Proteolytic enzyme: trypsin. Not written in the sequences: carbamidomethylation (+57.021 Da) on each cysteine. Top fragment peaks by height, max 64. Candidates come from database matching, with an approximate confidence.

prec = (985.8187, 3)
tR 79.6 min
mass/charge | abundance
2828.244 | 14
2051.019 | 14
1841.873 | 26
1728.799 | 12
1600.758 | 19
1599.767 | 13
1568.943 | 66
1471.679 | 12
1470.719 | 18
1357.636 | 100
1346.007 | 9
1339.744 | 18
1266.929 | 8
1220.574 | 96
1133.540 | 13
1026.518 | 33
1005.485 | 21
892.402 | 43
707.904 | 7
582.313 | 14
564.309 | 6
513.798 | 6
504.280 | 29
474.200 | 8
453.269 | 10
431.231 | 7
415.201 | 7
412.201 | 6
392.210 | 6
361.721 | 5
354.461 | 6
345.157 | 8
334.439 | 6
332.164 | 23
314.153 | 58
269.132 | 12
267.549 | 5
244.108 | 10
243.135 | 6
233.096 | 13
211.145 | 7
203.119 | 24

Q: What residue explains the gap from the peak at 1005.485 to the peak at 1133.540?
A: Delta = 128.055; match: glutamine (Q) (residue mass 128.059).

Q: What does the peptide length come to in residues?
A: Its length is 26 residues.

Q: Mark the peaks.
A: 211.145 [PI internal], 233.096 [TM internal], 243.135 [LE internal], 244.108 [GW internal], 314.153 [b3-H2O], 332.164 [b3], 345.157 [TGW internal], 431.231 [b4], 453.269 [EPIL internal], 474.200 [TGWE internal], 504.280 [y4], 582.313 [PILEE internal], 892.402 [y8], 1005.485 [y9], 1026.518 [y18²⁺], 1133.540 [y10], 1220.574 [y11], 1357.636 [y12], 1470.719 [y13], 1599.767 [y14], 1600.758 [y14 isotope], 1728.799 [y15], 1841.873 [y16]

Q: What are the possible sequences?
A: VTMVTGWEPILEELHSQLGSEDESLR (confident, 99%)

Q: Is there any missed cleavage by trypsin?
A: The peptide contains none.

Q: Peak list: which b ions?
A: b3 and b4.

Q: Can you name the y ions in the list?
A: y4, y8, y9, y10, y11, y12, y13, y14, y15, y16 and y18.

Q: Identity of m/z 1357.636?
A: Ion y12 is the peak at m/z 1357.636: the last 12 residues (HSQLGSEDESLR), charge 1+.